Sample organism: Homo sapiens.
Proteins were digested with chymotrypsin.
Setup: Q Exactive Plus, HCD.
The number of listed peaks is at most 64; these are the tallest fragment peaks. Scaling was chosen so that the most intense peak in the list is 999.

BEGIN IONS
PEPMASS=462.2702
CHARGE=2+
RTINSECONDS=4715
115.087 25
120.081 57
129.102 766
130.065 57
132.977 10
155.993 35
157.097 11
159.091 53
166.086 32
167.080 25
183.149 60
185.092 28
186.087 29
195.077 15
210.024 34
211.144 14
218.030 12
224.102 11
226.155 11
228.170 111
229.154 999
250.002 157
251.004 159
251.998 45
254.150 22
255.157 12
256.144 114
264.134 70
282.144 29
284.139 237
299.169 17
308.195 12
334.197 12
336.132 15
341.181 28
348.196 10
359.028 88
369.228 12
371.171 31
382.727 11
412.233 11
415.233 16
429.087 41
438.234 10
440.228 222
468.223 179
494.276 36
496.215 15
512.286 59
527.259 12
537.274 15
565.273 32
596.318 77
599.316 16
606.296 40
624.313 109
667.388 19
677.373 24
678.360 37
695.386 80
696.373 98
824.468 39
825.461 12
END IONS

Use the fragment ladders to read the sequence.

The neutral mass is 922.526 Da for the 2+ precursor at m/z 462.2702.

From the C-terminus, the y series, with water plus one proton (19.018) as its origin:
y2 229.154: +210.136 = perhaps L/I + P (order unknown)
y3 415.233: +186.079 = W
y4 512.286: +97.053 = P
y5 599.316: +87.030 = S
y6 696.373: +97.057 = P
y7 824.468: +128.095 = K
From the last y ion to the whole peptide (MH+): 99.07 = V

The b series is read from the N-terminus and starts from a proton (1.007):
b2 228.170: +227.163 = perhaps K + V (order unknown)
b(n) 695.386: +467.216 = a gap (residues unknown)
From the last b ion to the whole peptide (MH+, less water): 210.14 = perhaps L/I + P (order unknown)

Reading, N- to C-terminus: VKPSPW[210.136] (unresolved stretches are given as masses).

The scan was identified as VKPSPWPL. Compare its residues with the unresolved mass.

210.136 Da is PL, whose residues add up to 210.137.
Whole peptide: calculated 922.528 Da, measured 922.526.

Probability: 99%
Explained peaks:
| m/z | ion |
|---|---|
| 229.15 | y2 |
| 468.22 | int. PSPW |
| 228.17 | b2 |
| 696.37 | y6 |
| 695.39 | b6 |
| 264.13 | int. PSP-H2O |
| 512.29 | y4 |
| 159.09 | immonium W |
| 824.47 | y7 |
| 678.36 | b6-NH3 |
| 494.28 | y4-H2O |
| 565.27 | int. PSPWP |
| 371.17 | int. SPW |
| 282.14 | int. PSP |
| 677.37 | b6-H2O |
| 667.39 | a6 |
| 415.23 | y3 |
| 599.32 | y5 |
| 211.14 | b2-NH3 |
| 255.16 | b5++ |
| 308.20 | b3-NH3 |
| 348.20 | b6++ |